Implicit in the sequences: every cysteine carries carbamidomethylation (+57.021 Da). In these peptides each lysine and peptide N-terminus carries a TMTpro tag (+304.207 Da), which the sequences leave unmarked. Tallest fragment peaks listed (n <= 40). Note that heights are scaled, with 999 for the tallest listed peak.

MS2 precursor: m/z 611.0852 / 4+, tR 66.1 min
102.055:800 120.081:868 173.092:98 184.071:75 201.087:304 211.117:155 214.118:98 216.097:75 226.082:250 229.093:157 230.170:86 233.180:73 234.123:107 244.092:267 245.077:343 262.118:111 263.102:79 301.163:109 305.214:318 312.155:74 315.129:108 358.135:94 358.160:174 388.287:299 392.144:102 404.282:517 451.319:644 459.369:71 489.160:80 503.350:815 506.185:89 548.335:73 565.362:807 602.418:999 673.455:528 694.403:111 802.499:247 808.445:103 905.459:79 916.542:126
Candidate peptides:
1. VVVAENFDEIVNNENK | 0.99
Calculated monoisotopic mass: 2440.3095 Da
Explained intensity: 90%
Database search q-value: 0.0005
Order not fixed by the main ion series: F7-N12
Fragment matches: 451.319 y1, 565.362 y2, 694.403 y3, 808.445 y4, 404.282 b1, 503.350 b2, 602.418 b3, 673.455 b4, 802.499 b5, 916.542 b6, 548.335 y2-NH3, 905.459 y5-NH3, 173.092 int(AE-CO), 201.087 int(AE), 214.118 int(VN), 216.097 int(EN-CO), 226.082 int(EN-H2O), 229.093 int(NN), 234.123 int(NF-CO), 244.092 int(EN), 245.077 int(DE), 262.118 int(NF), 263.102 int(FD), 315.129 int(AEN), 358.135 int(NNE), 358.160 int(DEI), 392.144 int(FDE), 506.185 int(ENFD), 102.055 imm. E, 120.081 imm. F, 305.214 cleaved tag

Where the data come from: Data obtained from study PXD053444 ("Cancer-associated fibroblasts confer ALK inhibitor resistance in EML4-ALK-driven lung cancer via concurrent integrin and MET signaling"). Organism(s): Homo sapiens. The sample: run type: fraction series; extract: whole proteome (no phospho-enrichment); tmt channels: vehicle (DMSO) or ALK inhibitor (AL1), monoculture or coculture with fibroblasts, 4 replicates each; fraction: 11. Digested with trypsin. Instrument: Q Exactive (fragmentation by HCD).